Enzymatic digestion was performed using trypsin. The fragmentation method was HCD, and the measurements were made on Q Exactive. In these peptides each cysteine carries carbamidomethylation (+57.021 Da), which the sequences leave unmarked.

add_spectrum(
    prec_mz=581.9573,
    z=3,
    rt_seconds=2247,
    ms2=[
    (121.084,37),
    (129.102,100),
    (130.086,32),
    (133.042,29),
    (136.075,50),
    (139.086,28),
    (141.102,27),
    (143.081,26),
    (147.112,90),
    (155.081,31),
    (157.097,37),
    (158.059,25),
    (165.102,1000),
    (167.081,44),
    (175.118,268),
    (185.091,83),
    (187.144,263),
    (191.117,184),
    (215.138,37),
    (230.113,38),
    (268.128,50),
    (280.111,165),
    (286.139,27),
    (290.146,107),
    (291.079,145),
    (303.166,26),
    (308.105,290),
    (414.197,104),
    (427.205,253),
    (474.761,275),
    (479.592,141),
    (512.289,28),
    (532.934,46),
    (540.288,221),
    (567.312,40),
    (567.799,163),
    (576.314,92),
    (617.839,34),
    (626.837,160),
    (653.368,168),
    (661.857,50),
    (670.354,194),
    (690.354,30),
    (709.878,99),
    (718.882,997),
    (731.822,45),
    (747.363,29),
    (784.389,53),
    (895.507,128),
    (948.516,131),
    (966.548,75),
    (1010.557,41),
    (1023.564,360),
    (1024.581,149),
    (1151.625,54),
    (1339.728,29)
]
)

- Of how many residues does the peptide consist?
  A total of 14 residues.

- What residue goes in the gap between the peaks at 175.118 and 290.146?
  A residue mass of 115.027, that of aspartate (D), matches the observed gap of 115.028.

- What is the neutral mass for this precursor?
  The calculation (m/z − 1.00728) × 3 returns 1742.850 Da.

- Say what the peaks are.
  {"175.118": "y1", "290.146": "y2", "427.205": "y3", "540.288": "y4", "653.368": "y5", "895.507": "y6", "966.548": "y7", "1023.564": "y8", "512.289": "y8²⁺", "1151.625": "y9", "576.314": "y9²⁺", "626.837": "y10²⁺", "670.354": "y11²⁺", "718.882": "y12²⁺", "479.592": "y12³⁺", "532.934": "y13³⁺", "308.105": "b2", "567.312": "y9-H2O²⁺", "567.799": "y9-NH3²⁺", "617.839": "y10-H2O²⁺", "709.878": "y12-H2O²⁺", "280.111": "a2", "157.097": "int PS-CO", "167.081": "int PS-H2O", "185.091": "int PS", "230.113": "int TQ", "268.128": "int PST-H2O", "286.139": "int PST", "414.197": "int PSTQ", "133.042": "imm C(cam)"}

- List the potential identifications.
  FCPSTQGAK[+114.0429]IIHDR
Confidence: 0.99
Competing matches: none found